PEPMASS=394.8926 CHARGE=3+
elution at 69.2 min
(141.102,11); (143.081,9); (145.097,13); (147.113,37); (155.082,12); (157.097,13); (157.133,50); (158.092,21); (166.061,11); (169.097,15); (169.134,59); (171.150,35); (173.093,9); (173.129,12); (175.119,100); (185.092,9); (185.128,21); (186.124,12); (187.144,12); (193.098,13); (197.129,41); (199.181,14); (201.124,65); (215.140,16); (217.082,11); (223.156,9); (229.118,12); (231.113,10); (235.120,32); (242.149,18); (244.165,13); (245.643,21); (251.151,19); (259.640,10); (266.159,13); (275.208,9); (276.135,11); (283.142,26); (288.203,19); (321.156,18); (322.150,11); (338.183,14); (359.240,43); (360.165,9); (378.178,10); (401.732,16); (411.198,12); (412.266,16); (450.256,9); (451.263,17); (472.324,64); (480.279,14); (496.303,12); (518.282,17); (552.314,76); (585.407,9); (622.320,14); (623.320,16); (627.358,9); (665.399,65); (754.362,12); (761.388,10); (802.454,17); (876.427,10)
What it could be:
#1 PVSPHLTIYR - 99%
Mods: none; Formula: C55H87N15O14; Intensity explained: 35%; From protein: Succinate dehydrogenase cytochrome b560 subunit, mitochondrial (Sdhc, F7FI92); Location: 51-60; Protein's organism: Rattus norvegicus; Neutral mass: 1181.656 Da; Residues the ladder does not order: P1-V2
Ions assigned:
y1 +R: 175.12
y2 +Y: 338.18
y3 +I: 451.26
y4 +T: 552.31
y5 +L: 665.40
y6 +H: 802.45
y6++: 401.73
y7++ +P: 450.26
b2 +PV: 197.13
b5++ +SPH: 259.64
y1-NH3: 158.09
y2-NH3: 321.16
a2: 169.13
int SPH: 322.15

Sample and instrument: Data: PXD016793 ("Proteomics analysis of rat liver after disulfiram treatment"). The specimen is from Rattus norvegicus. The sample: strain: Sprague-Dawley; material: liver; treatment: disulfiram; dose: 100 mg/kg body weight; medium: standard diet; time: 12 weeks. Protease used: trypsin. Spectra from Q Exactive, fragmentation method HCD.